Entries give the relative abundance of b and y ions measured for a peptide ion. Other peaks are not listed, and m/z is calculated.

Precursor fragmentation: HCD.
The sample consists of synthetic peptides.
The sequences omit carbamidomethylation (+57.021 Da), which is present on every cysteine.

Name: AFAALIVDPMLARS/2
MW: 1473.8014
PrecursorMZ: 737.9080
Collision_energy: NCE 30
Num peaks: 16
219.113 26 b2
262.151 2 y2
290.150 56 b3
333.188 9 y3
361.187 39 b4
446.272 19 y4
474.271 37 b5
587.355 10 b6
674.365 100 y6
686.424 1 b7
789.392 30 y7
888.461 59 y8
1001.545 51 y9
1114.629 22 y10
1185.666 10 y11
1256.703 5 y12

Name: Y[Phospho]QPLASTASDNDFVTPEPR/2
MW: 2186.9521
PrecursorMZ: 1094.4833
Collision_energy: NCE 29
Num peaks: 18
272.172 46 y2
372.096 81 b2
469.148 7 b3
498.267 85 y4
582.232 29 b4
599.315 93 y5
653.269 29 b5
698.383 8 y6
845.452 24 y7
908.939 100 y17++
1074.521 23 y9
1189.548 15 y10
1276.580 51 y11
1347.618 28 y12
1448.665 29 y13
1535.697 67 y14
1606.734 49 y15
1816.871 16 y17

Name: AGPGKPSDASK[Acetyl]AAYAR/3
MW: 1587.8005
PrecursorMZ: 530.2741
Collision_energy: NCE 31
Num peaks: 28
129.066 4 b2
175.119 6 y1
246.156 6 y2
276.150 2 y5++
283.140 2 b4
355.677 2 b8++
361.203 10 y6++
391.196 1 b9++
404.719 5 y7++
409.219 24 y3
411.235 7 b5
480.257 58 y4
519.764 3 b11++
551.294 100 y5
555.283 2 b12++
589.794 5 y11++
653.841 2 y12++
682.352 5 y13++
710.347 9 b8
721.399 19 y6
730.878 8 y14++
759.389 3 y15++
781.384 15 b9
808.431 10 y7
868.416 9 b10
879.468 2 y8
1038.521 3 b11
1178.580 7 y11

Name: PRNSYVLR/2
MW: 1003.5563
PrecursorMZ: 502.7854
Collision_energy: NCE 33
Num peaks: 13
175.119 100 y1
254.161 22 b2
288.203 5 y2
309.653 7 b5++
387.271 6 y3
454.259 15 y7++
455.236 3 b4
550.335 8 y4
618.299 28 b5
637.367 16 y5
717.368 58 b6
751.410 64 y6
830.452 43 b7

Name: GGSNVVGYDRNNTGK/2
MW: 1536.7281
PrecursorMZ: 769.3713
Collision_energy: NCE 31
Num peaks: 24
147.113 5 y1
202.082 8 b3
204.134 13 y2
305.182 8 y3
316.125 18 b4
415.194 36 b5
419.225 3 y4
512.744 3 y9++
514.262 10 b6
562.278 13 y10++
611.812 8 y11++
668.834 8 y12++
689.369 15 y6
712.350 8 y13++
804.396 13 y7
967.459 13 y8
1005.475 3 b10
1024.481 100 y9
1119.518 3 b11
1123.549 82 y10
1222.617 8 y11
1233.561 5 b12
1334.608 8 b13
1391.630 5 b14

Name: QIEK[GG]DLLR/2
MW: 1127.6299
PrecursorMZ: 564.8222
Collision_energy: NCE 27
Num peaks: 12
175.119 47 y1
242.150 18 b2
288.203 28 y2
371.193 5 b3
379.730 20 y5++
401.287 40 y3
444.251 31 y6++
500.793 9 y7++
516.314 77 y4
758.452 45 y5
887.495 100 y6
1000.579 8 y7

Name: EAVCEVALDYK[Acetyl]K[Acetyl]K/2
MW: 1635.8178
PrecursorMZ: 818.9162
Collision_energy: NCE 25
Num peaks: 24
147.113 8 y1
201.087 17 b2
300.155 12 b3
317.218 11 y2
460.186 13 b4
487.324 12 y3
589.229 21 b5
650.387 20 y4
669.342 28 y10++
688.297 21 b6
718.876 14 y11++
759.334 14 b7
765.414 51 y5
872.418 9 b8
878.498 50 y6
949.535 100 y7
987.445 5 b9
1048.604 43 y8
1150.509 2 b10
1177.646 27 y9
1320.614 3 b11
1337.677 29 y10
1436.745 3 y11
1490.720 2 b12

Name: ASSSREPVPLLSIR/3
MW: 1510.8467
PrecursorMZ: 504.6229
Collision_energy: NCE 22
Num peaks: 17
159.076 4 b2
349.732 100 y6++
358.172 8 b7++
375.235 4 y3
407.706 16 b8++
456.233 5 b9++
488.319 13 y4
512.775 2 b10++
569.317 1 b11++
601.403 5 y5
618.284 3 b6
633.880 2 y11++
677.396 12 y12++
698.456 52 y6
715.337 2 b7
720.912 3 y13++
814.405 38 b8

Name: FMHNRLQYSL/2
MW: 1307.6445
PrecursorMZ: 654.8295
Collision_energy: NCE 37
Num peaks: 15
110.071 100 immonium H
132.102 33 y1
219.134 40 y2
343.663 11 b5++
400.205 13 b6++
416.175 34 b3
464.235 25 b7++
515.775 37 y8++
686.319 23 b5
779.441 15 y6
799.403 21 b6
893.484 77 y7
927.462 45 b7
1030.543 95 y8
1161.583 12 y9

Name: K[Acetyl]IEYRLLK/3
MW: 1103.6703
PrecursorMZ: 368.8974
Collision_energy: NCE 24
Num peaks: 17
147.113 23 y1
260.197 3 y2
265.195 2 y4++
284.197 13 b2
346.726 39 y5++
366.706 19 b5++
373.281 2 y3
411.248 100 y6++
413.239 7 b3
423.248 14 b6++
467.790 93 y7++
479.790 2 b7++
529.382 3 y4
692.445 15 y5
732.404 6 b5
821.488 12 y6
845.488 12 b6

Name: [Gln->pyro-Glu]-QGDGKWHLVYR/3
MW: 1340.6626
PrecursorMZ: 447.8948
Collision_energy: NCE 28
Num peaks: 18
169.061 8 b2
175.119 14 y1
275.671 9 y4++
284.088 9 b3
338.182 36 y2
344.200 24 y5++
396.675 42 b7++
437.251 100 y3
453.217 12 b8++
469.204 8 b5
501.288 7 y7++
529.798 16 y8++
550.335 86 y4
587.312 5 y9++
615.823 4 y10++
655.283 9 b6
687.394 13 y5
792.342 36 b7